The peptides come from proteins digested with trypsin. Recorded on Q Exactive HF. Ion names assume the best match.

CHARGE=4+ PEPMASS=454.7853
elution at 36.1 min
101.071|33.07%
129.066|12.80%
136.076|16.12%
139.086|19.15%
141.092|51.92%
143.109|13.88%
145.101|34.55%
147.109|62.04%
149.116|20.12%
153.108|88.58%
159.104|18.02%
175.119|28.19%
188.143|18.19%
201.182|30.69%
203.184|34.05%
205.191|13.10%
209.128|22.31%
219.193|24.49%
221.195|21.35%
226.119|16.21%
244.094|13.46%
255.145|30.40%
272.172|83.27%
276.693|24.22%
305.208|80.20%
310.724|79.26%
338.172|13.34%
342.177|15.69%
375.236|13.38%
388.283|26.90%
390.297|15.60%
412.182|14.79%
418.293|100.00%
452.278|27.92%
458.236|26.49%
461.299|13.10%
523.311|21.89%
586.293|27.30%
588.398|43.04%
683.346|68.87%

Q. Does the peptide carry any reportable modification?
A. Yes, this peptide carries an iTRAQ 8-plex tag on the N-terminus and an iTRAQ 8-plex tag on K5.

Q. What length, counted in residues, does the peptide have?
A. 11 residues in total.

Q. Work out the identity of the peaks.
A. 175.119 [y1], 272.172 [y2], 458.236 [y4], 586.293 [y5], 683.346 [y6], 342.177 [y6++], 418.293 [b1], 588.398 [b3], 255.145 [y2-NH3], 390.297 [a1], 412.182 [internal PQGE], 101.071 [imm Q]

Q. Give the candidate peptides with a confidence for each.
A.
* [iTRAQ8plex]-IIGLK[iTRAQ8plex]PQGEPR - very high, 99%

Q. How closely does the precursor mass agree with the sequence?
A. Against the calculated m/z of 454.7871, the error is -3.9 ppm.

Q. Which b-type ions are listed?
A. b1 and b3.